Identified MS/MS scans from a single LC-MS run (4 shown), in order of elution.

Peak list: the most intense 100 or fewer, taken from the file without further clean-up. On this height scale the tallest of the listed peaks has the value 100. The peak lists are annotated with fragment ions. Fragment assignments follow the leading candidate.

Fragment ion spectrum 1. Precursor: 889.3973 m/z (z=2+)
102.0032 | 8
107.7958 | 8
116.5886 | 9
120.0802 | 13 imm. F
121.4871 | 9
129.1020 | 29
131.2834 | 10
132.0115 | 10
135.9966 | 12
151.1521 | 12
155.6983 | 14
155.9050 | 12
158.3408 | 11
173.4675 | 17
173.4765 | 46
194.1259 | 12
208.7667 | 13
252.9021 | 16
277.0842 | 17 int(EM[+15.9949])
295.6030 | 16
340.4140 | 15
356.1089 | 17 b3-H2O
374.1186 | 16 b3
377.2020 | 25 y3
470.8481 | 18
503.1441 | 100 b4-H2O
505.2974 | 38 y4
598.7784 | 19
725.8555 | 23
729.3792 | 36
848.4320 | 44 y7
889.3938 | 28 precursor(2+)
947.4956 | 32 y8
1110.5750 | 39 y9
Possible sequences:
- EDEM[+15.9949]FYVDLDKKET [strong]

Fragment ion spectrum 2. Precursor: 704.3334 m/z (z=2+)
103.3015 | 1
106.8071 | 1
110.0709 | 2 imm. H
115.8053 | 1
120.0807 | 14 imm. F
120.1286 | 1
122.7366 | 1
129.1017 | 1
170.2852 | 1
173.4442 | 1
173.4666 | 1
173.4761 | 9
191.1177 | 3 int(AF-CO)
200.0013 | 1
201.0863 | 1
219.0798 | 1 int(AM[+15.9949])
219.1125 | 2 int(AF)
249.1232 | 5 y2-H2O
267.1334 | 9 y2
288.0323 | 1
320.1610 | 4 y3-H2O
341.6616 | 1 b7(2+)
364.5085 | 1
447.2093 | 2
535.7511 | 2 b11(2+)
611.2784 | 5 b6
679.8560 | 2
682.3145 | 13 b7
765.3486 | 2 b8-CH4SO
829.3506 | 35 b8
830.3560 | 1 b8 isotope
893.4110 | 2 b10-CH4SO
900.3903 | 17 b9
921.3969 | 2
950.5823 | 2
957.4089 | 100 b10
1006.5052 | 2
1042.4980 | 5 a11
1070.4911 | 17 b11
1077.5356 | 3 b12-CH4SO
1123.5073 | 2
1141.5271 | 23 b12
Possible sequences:
- HSVDTAAM[+15.9949]AGLAFT [very strong]

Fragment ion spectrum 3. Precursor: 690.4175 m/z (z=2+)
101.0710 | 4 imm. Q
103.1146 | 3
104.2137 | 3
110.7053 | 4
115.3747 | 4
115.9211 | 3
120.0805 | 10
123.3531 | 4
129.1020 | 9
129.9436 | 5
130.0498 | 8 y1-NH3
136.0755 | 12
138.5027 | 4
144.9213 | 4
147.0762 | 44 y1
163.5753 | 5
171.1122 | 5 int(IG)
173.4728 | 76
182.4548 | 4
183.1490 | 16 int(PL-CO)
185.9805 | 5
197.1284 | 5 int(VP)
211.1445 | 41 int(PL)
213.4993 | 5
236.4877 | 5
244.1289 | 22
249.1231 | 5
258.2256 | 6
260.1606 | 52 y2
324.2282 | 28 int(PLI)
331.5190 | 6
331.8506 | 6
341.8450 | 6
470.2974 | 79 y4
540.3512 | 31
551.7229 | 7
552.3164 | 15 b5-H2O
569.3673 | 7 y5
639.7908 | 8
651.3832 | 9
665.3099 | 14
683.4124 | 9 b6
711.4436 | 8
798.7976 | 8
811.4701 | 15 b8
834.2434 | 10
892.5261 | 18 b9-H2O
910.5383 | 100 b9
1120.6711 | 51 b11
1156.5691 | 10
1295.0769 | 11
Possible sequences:
- ELQKAIGAVPLIQ [strong]

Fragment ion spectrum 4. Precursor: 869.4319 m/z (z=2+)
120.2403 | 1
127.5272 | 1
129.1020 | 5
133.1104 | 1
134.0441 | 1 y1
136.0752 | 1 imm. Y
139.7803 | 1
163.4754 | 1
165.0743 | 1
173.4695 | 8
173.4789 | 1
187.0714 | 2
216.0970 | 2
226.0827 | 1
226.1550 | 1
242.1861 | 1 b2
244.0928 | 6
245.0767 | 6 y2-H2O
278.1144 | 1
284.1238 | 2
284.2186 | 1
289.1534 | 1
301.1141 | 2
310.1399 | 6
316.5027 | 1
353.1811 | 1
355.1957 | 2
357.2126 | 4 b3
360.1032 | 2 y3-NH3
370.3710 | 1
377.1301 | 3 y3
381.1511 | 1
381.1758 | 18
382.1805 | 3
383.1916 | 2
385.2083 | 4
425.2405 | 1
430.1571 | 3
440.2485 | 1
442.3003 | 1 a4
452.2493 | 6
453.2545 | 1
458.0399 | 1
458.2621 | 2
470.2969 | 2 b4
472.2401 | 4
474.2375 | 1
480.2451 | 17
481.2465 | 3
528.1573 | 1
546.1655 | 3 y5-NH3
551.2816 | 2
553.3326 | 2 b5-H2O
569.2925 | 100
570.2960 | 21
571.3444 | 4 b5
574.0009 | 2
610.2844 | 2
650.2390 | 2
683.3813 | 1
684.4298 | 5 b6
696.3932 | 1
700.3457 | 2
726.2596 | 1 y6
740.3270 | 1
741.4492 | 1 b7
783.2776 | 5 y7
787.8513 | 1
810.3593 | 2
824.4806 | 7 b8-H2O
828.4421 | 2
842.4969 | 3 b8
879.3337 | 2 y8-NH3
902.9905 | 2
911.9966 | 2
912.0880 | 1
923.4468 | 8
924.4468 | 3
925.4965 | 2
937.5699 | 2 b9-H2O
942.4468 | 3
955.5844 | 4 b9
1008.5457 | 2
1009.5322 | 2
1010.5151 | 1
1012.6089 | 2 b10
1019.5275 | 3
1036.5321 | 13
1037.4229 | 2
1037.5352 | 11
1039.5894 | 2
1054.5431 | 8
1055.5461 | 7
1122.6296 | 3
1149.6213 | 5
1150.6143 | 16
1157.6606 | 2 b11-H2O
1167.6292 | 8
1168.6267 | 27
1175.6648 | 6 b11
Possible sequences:
- LKDITLGTLGYGENED [very strong]

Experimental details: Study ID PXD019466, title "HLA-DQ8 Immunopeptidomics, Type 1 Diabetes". The sample originates from Homo sapiens. The sample: material: B lymphoblastoid cells (EBV-transformed), HLA-DQ8 immunopurified peptides; extract: anti-HLA-DQ immunoaffinity, acid elution. The peptides under study were measured in the absence of a protease digestion step. The spectra were recorded on Orbitrap Fusion.